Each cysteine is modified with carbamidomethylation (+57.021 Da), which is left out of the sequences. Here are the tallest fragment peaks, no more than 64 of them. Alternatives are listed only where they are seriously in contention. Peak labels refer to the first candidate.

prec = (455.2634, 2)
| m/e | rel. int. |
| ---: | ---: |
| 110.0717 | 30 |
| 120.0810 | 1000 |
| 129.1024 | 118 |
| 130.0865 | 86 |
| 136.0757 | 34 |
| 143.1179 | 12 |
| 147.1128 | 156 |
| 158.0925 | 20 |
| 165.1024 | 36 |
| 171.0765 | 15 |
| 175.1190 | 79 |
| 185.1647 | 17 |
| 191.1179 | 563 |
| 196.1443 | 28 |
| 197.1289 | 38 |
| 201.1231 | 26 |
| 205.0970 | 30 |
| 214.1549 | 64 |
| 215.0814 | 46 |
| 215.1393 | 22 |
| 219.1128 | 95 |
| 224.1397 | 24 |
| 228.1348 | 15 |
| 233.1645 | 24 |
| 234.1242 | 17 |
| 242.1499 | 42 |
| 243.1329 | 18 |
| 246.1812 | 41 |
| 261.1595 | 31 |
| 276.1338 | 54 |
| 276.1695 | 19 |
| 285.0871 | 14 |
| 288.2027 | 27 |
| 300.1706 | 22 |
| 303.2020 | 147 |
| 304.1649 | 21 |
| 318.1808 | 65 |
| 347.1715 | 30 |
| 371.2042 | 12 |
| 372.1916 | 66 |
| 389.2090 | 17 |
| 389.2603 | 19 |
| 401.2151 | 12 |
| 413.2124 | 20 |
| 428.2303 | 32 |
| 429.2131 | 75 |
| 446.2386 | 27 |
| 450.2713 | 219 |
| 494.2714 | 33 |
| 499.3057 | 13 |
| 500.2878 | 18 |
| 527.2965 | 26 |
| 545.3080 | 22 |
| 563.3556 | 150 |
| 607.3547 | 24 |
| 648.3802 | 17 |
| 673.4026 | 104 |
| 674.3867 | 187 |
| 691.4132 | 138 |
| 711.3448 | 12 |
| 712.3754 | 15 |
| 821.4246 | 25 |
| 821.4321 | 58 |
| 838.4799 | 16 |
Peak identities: 147.1128: y1 +K, 246.1812: y2 +V, 303.2020: y3 +G, 450.2713: y4 +F, 563.3556: y5 +I, 691.4132: y6 +Q, 838.4799: y7 +F, 219.1128: b2 +AF, 347.1715: b3 +Q, 129.1024: y1-H2O, 130.0865: y1-NH3, 674.3867: y6-NH3, 191.1179: a2, 205.0970: internal FG, 214.1549: internal QI-CO, 233.1645: internal IF-CO, 242.1499: internal QI, 261.1595: internal IF, 276.1338: internal FQ, 304.1649: internal FGV, 318.1808: internal IFG, 446.2386: internal QIFG, 120.0810: Imm-F
Call: AFQIFGVK
How sure: confident
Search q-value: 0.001; Species: Spodoptera frugiperda; Precursor neutral mass: 908.512 Da; Order taken from the database: none

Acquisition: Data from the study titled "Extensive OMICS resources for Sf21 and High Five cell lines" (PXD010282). Species in the dataset: Spodoptera frugiperda and Trichoplusia ni. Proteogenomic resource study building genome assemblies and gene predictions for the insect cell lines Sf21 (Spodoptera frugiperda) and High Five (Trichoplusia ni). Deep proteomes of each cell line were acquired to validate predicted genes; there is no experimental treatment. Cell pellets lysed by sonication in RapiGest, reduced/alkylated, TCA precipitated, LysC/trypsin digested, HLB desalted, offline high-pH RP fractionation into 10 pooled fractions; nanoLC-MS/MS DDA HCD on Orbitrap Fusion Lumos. Experimental condition: strain: Sf21; material: cells; extract: tryptic peptides, high pH reversed-phase prefractionated; method: MaxQuant Andromeda peak list, HCD FTMS. enzyme=trypsin. Processing: isotope clusters collapsed and converted to charge 1; other peaks left as measured.